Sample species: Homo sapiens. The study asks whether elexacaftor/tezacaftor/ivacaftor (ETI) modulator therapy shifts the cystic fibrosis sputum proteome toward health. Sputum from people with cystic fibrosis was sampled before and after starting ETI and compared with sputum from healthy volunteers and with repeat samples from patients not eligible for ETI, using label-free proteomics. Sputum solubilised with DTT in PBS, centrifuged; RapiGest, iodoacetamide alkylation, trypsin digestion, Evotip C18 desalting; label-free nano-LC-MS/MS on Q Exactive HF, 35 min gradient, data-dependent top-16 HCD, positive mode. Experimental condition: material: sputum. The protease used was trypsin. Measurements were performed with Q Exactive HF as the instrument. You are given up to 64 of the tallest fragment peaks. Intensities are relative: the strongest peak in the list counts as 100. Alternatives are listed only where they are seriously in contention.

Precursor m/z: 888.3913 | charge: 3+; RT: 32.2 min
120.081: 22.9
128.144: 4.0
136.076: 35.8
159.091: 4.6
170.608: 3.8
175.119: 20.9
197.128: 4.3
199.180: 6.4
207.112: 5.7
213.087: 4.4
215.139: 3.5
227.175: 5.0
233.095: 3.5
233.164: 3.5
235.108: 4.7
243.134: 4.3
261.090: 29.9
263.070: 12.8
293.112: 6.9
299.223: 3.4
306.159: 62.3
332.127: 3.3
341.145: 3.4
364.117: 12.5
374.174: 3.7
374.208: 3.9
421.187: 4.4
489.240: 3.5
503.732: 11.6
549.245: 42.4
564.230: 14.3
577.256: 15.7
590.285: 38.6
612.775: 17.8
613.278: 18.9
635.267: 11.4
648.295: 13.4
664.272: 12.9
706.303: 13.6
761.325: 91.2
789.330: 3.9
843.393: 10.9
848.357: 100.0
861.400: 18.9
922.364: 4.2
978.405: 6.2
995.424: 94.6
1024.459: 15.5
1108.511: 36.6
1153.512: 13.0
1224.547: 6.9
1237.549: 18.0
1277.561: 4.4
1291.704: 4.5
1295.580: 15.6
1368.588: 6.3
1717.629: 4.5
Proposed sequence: LLM(ox)DTPSSYEAAMELFSPDQDMR
Confidence: 99%
Calculated monoisotopic mass: 2662.1601 Da; Intensity explained: 86%; Bond coverage: 19 of 22; Protein's organism: Homo sapiens; Observed mass: 2662.152 Da; Cleavage: one end was not made by the enzyme; Order not shown by the fragments: P6-S8
Ion assignments: 848.357 -> y7 | 995.424 -> y8 | 761.325 -> y6 | 306.159 -> y2 | 549.245 -> y4 | 590.285 -> b5 | 1108.511 -> y9 | 136.076 -> immonium Y | 261.090 -> internal ME | 120.081 -> immonium F | 175.119 -> y1 | 861.400 -> b8 | 1237.549 -> y10 | 1295.580 -> b12 | 1024.459 -> b9 | 564.230 -> internal PSSYE | 1153.512 -> b10 | 664.272 -> y5 | 263.070 -> internal M(ox)D | 364.117 -> internal M(ox)DT | 635.267 -> internal PSSYEA | 843.393 -> b8-H2O | 293.112 -> internal YE | 1224.547 -> b11 | 199.180 -> a2 | 1368.588 -> y11 | 978.405 -> y8-NH3 | 207.112 -> internal FS-CO | 227.175 -> b2 | 235.108 -> internal FS | 213.087 -> internal PD | 421.187 -> y3 | 1277.561 -> b12-H2O | 243.134 -> internal EL | 374.208 -> b3 | 374.174 -> internal MEL | 215.139 -> internal EL-CO | 489.240 -> b4 | 233.095 -> internal ME-CO | 341.145 -> internal PDQ | 332.127 -> internal AME